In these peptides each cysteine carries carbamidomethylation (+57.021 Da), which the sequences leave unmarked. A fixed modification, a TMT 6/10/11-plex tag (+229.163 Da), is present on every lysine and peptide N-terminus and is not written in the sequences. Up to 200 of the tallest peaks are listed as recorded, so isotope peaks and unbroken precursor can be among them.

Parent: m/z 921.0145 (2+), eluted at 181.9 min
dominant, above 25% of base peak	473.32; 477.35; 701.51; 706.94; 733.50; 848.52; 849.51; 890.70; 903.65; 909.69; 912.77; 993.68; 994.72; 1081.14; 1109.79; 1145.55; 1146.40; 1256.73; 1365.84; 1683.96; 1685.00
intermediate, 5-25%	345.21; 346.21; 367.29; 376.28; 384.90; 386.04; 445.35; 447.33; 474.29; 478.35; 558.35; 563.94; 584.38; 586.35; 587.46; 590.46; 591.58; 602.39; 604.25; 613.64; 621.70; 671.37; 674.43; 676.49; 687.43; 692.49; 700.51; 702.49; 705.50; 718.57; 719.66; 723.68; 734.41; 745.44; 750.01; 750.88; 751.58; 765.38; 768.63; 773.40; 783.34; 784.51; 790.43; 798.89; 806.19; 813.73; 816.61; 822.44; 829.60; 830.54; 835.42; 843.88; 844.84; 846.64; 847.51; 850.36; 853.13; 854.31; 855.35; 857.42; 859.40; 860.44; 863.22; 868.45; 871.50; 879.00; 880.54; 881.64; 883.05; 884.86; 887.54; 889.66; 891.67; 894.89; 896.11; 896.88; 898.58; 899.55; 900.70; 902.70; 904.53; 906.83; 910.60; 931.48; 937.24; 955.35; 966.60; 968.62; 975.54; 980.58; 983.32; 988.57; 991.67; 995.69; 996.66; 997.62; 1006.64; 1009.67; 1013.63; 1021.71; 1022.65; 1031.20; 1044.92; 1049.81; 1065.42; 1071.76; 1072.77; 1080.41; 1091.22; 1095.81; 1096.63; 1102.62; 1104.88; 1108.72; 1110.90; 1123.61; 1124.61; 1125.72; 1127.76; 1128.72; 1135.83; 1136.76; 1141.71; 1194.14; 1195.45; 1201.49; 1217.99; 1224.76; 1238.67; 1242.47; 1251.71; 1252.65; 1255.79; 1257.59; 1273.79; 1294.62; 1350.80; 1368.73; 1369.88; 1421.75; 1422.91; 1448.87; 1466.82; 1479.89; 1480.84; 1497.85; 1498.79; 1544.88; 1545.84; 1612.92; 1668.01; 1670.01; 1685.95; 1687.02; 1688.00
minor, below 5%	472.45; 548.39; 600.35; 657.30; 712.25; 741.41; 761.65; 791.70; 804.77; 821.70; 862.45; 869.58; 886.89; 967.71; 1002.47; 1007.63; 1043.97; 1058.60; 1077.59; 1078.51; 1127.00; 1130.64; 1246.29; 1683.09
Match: DQLFDFQQLTK
ID confidence: confident, 99%
PTMs: only the fixed ones
Chemical formula: C79[13C]8H135N17[15N]2O24
Theoretical neutral mass: 1840.0136 Da
Precursor error: +0.4 ppm
Intensity explained: 25%
Backbone bonds with an ion: 10 of 10
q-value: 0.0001
Protein: Sodium channel and clathrin linker 1 (SCLT1, Q96NL6)
Protein positions: 184-194
Organism: Homo sapiens
Stretches of unproven order: none
Annotation:
b1 345.21
y1 376.28
a2 445.35
b2 473.32
b2 isotope 474.29
y2 477.35
y2 isotope 478.35
a3 558.35
b3 586.35
y3 590.46
y3 isotope 591.58
y4-H2O 700.51
y4-NH3 701.51
a4 705.50
y4 718.57
b4 733.50
b4 isotope 734.41
y5-NH3 829.60
b5-H2O 830.54
y5 846.64
y5 isotope 847.51
b5 848.52
y6 993.68
y7 1108.72
b7 1123.61
b7 isotope 1124.61
b8 1251.71
y8 1255.79
y9-H2O 1350.80
b10-NH3 1448.87
y10-NH3 1479.89

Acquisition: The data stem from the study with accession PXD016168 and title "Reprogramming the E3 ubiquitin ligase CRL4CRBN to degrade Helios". The sample under study is from Homo sapiens. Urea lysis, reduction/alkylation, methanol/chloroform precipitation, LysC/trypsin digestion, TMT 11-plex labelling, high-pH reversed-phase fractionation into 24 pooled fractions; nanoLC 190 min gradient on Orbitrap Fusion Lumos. The sample: run type: fraction series; strain: Jurkat; material: cells; health: T-cell acute lymphoblastic leukemia cell line; time: 4 hours; tmt channels: vehicle (DMSO) x3, ALV1 1 µM, ALV2 1 µM; fraction: 19. The protease here was trypsin. The instrument was Orbitrap Fusion Lumos, and the fragmentation method was CID. Fragments were measured at unit resolution, so match them within 0.5 m/z.